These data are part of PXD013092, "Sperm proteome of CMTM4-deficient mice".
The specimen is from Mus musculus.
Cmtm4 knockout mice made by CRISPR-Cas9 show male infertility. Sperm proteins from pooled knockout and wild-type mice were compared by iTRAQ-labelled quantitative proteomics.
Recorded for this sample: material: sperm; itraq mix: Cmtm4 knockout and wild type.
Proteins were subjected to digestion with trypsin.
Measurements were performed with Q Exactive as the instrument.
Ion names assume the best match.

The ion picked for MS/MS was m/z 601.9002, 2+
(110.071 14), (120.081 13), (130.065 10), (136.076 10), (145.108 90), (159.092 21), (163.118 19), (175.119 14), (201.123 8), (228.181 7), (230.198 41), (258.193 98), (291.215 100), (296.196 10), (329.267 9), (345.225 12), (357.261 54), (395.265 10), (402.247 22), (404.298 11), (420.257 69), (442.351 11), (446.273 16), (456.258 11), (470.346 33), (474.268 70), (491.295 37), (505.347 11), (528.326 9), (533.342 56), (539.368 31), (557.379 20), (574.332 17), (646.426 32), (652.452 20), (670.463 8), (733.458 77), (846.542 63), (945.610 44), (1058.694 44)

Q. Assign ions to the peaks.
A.
* 145.108 = intact tag
* 201.123 = int. LS
* 230.198 = a1
* 258.193 = b1
* 291.215 = y1
* 329.267 = a2
* 357.261 = b2
* 402.247 = y2-H2O
* 420.257 = y2
* 442.351 = a3
* 470.346 = b3
* 533.342 = y3
* 539.368 = b4-H2O
* 557.379 = b4
* 646.426 = y4
* 652.452 = b5-H2O
* 670.463 = b5
* 733.458 = y5
* 846.542 = y6
* 945.610 = y7

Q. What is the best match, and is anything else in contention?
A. [iTRAQ4plex]-LVLSLIEK[iTRAQ4plex] 0.99

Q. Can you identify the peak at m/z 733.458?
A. Assignment for m/z 733.458: y5, i.e. the last 5 residues (SLIEK), charge 1+.

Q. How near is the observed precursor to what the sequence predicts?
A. By calculation the m/z is 601.9017, which means an error of -2.6 ppm.

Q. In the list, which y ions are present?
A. y1, y2, y3, y4, y5, y6 and y7.

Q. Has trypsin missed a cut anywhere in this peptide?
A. There are none.